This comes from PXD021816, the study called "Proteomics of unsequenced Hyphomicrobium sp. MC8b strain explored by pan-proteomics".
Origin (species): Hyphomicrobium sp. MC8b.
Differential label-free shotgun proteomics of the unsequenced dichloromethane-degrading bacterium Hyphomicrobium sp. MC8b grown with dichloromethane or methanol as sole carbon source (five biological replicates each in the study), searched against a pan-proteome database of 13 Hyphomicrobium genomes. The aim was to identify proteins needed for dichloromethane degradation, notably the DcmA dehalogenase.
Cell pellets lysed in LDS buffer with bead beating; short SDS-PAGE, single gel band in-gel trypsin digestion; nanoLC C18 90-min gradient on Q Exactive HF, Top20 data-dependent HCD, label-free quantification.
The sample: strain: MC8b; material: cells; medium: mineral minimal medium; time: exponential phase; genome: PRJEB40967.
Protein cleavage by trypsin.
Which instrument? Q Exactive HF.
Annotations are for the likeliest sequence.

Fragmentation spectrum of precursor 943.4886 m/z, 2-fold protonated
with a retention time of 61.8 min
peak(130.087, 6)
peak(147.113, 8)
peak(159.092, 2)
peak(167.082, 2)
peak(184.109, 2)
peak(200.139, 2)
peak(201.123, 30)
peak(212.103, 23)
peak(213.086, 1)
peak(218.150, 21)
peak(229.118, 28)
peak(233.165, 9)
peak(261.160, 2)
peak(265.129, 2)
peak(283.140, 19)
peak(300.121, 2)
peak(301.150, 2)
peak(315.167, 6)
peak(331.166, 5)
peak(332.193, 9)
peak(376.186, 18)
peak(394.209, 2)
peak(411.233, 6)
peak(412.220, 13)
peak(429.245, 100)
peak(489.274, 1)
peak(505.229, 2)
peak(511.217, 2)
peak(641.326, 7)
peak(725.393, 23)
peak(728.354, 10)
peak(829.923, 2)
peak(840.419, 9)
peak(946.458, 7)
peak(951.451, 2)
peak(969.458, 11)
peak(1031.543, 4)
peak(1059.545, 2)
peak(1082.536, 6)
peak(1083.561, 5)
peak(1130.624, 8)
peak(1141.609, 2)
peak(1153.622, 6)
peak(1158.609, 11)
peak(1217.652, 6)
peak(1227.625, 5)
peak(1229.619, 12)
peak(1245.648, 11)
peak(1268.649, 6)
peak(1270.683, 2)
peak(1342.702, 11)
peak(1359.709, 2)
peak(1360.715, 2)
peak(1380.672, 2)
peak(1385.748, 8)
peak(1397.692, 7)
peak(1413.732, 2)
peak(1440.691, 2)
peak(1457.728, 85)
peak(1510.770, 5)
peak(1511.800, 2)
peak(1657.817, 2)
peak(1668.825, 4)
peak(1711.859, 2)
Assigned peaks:
147.113 y1
218.150 y2
332.193 y3
429.245 y4
728.354 y7
1153.622 y11
1268.649 y12
1397.692 y13
1510.770 y14
229.118 b2
376.186 b3
489.274 b4
946.458 b8
1059.545 b9
1158.609 b10
1457.728 b13
1668.825 b15
130.087 y1-17
200.139 y2-18
315.167 y3-17
411.233 y4-18
412.220 y4-17
1380.672 y13-17
1440.691 b13-17
201.123 a2
1031.543 a9
1130.624 a10
184.109 internal PN-28
212.103 internal PN
213.086 internal DP
233.165 internal IF-28
261.160 internal IF
283.140 internal PNA
300.121 internal DPS
505.229 internal FIEN[+0.9840]
Peptide call: DIFIEN[+0.9840]GRIVDPSPNAK
Confidence: 0.98
Alternative assignments: none in contention
Modified residues: deamidation on N6 | Chemical formula: C83H132N22O28 | Monoisotopic mass: 1884.9581 Da | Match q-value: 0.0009